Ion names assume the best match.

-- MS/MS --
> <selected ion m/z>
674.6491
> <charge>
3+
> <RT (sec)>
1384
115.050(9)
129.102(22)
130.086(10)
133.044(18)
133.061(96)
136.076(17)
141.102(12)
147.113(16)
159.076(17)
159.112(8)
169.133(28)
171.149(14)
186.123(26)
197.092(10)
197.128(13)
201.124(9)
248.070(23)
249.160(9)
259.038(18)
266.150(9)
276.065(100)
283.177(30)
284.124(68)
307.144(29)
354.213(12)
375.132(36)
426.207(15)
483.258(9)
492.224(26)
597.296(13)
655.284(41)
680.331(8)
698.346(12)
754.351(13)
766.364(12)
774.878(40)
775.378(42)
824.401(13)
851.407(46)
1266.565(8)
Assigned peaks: 147.113 is y1 +K, 307.144 is y2 +C(+57.02), 492.224 is y4 +GQ, 655.284 is y5 +Y, 754.351 is y6 +V, 851.407 is y7 +P, 426.207 is y7^2, 1266.565 is y11, 774.878 is y13^2 +PK(+57.02), 824.401 is y14^2 +V, 276.065 is b2 +DC(+57.02), 375.132 is b3 +V, 129.102 is y1-H2O, 130.086 is y1-NH3, 766.364 is y13-NH3^2, 248.070 is a2, 169.133 is VP-CO internal, 197.128 is VP internal, 283.177 is PK(+57.02) internal, 354.213 is PK(+57.02)A internal, 483.258 is PK(+57.02)AE internal, 597.296 is PK(+57.02)AEN internal, 698.346 is PK(+57.02)AENT internal, 133.044 is Imm-C(cam), 136.076 is Imm-Y, 775.378 is y13^2 iso1
Best hit: DC(+57.02)VVPK(+57.02)AENTPVYGQC(+57.02)K (prob. 70%)
Observed mass: 2020.925 Da

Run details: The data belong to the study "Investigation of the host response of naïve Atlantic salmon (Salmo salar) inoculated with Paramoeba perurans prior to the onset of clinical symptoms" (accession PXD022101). Source organism: Salmo salar. Experimental condition: material: blood serum. The enzyme used for digestion was trypsin. Acquired on Q Exactive with HCD.